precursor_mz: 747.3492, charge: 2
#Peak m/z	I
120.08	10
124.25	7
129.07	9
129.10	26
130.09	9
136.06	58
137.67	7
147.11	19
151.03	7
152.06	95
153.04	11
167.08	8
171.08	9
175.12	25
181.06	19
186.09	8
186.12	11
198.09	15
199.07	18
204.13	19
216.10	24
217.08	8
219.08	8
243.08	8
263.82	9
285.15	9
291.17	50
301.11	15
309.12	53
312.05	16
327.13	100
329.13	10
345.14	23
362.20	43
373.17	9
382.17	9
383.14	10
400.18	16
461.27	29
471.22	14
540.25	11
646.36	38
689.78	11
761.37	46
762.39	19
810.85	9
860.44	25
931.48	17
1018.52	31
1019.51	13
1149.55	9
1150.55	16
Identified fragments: y1-H2O at 129.10; y1-NH3 at 130.09; y1 at 147.11; int GQ at 186.09; y2-H2O at 186.12; int SQ-H2O at 198.09; b2-H2O at 199.07; y2 at 204.13; int SQ at 216.10; b2 at 217.08; int MS at 219.08; int GQV at 285.15; y3 at 291.17; int DGQ at 301.11; b3-H2O at 327.13; b3 at 345.14; y4 at 362.20; int VDGQ at 400.18; y5 at 461.27; y7 at 646.36; y8 at 761.37; y9 at 860.44; y10 at 931.48; y11 at 1018.52; y12 at 1149.55
Best hit: ESQMSAVDGQVASGK - 99%
Formula: C59H100N18O25S | Calculated mass: 1492.6828 Da | Error: +0.7 ppm | Intensity explained: 56% | Cleavages seen: 12 of 14 | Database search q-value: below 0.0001 | Observed mass: 1492.684 Da

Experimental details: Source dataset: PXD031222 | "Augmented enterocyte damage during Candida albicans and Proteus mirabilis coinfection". Species listed for the study: Candida albicans and Proteus mirabilis HI4320. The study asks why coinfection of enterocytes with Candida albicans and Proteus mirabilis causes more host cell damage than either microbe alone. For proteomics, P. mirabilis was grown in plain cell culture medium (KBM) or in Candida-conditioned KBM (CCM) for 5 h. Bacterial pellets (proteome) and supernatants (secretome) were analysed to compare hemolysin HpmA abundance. Protease: trypsin. Mass spectrometer used: Q Exactive HF.